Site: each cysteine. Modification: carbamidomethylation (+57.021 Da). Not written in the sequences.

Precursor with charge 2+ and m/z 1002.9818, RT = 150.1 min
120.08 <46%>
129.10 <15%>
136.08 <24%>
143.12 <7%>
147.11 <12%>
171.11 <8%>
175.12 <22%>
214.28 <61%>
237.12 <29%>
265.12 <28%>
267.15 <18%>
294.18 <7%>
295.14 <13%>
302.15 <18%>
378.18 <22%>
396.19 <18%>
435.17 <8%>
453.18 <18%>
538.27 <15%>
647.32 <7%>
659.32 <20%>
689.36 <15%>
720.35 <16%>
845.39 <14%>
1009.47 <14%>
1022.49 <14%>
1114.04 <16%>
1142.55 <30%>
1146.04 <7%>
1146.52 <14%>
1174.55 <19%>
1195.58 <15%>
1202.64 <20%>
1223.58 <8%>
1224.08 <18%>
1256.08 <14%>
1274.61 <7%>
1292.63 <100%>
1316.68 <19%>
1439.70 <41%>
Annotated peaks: 120.08: F immonium, 129.10: y1-H2O, 136.08: Y immonium, 143.12: internal GI-CO, 147.11: y1, 171.11: internal GI, 237.12: a2, 265.12: b2, 294.18: y2, 302.15: internal MGI, 435.17: b4-H2O, 453.18: b4, 720.35: y13^2, 1009.47: y9, 1195.58: y11, 1274.61: y12-H2O, 1292.63: y12, 1439.70: y13
First choice: TYMGIFPSVDNAMNAVFK [highly likely]
Mods: none
Monoisotopic mass: 2003.9485 Da
Explained intensity: 50%
Bonds covered: 8 of 17
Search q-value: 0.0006
Neutral mass: 2003.949 Da

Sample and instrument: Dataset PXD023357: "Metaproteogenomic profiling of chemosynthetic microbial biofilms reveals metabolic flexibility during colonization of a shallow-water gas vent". Sample conditions: organism: microbial mat metagenome (Epsilon- and Gammaproteobacteria); material: filamentous microbial biofilm; setting: shallow-water marine gas vent, about 3 m depth; extract: total protein, Laemmli buffer and urea, in-gel trypsin digest; method: label-free nanoLC-MS/MS, C18, Q Exactive HF, data-dependent acquisition. The protease here was trypsin.